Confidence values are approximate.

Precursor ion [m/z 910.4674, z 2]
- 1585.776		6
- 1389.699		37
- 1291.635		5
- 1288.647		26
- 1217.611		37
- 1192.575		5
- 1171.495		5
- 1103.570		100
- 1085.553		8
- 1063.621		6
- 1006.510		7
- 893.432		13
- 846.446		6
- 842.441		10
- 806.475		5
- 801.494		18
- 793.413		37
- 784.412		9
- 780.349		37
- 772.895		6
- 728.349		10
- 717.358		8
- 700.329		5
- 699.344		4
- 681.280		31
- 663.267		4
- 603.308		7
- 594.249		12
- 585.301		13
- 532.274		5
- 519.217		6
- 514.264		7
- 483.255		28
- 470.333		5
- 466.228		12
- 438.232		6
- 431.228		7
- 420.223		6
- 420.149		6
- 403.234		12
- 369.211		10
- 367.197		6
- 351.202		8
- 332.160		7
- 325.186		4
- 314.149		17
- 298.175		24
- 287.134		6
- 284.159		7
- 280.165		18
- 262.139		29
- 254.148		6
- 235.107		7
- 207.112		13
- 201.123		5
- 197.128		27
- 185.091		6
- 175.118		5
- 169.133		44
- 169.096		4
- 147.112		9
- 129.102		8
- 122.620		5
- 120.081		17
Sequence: FSPVTANPLIVSGGW[Dioxidation]DK (85%)
Monoisotopic mass: 1818.9152 Da; Mass error: +2.8 ppm; Share of listed intensity explained: 83%; Bond coverage: 13 of 16; Protein: Uncharacterized protein (AXG93_3096s1080, A0A176W725); Taxon: Marchantia polymorpha; Stretches of unproven order: F1-S2, G13-W15
Fragment assignments:
120.081: imm(F)
129.102: y1-H2O
147.112: y1
169.133: int PV-CO
185.091: int SP
197.128: int PV
201.123: int VT
207.112: a2
235.107: b2
262.139: y2
280.165: int PVT-H2O
284.159: int SPV
287.134: int TAN
298.175: int PVT
314.149: b3-H2O
325.186: int NPL
332.160: b3
369.211: int PVTA
403.234: a4
420.149: int SGGW[Dioxidation]
431.228: b4
483.255: int PVTAN
514.264: b5-H2O
519.217: y4-H2O
532.274: b5
585.301: b6-H2O
594.249: y5
603.308: b6
663.267: y6-H2O
681.280: y6
699.344: b7-H2O
700.329: b7-NH3
717.358: b7
780.349: y7
784.412: y15-H2O^2
793.413: y15^2
893.432: y8
1006.510: y9
1085.553: y10-H2O
1103.570: y10
1217.611: y11
1288.647: y12
1389.699: y13

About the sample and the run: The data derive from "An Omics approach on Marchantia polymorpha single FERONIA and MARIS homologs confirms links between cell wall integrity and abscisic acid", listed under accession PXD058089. Sample source (organism): Marchantia polymorpha. Conditions of this sample: run type: fraction series; material: thallus with rhizoids; pooled conditions: Tak-1, Tak-2, Mpfer-1, Mpmri-1; extract: strong cation exchange fractionation; fraction: SCX fraction 6. The protease used was trypsin. Instrument = Q Exactive Plus; fragmentation = HCD.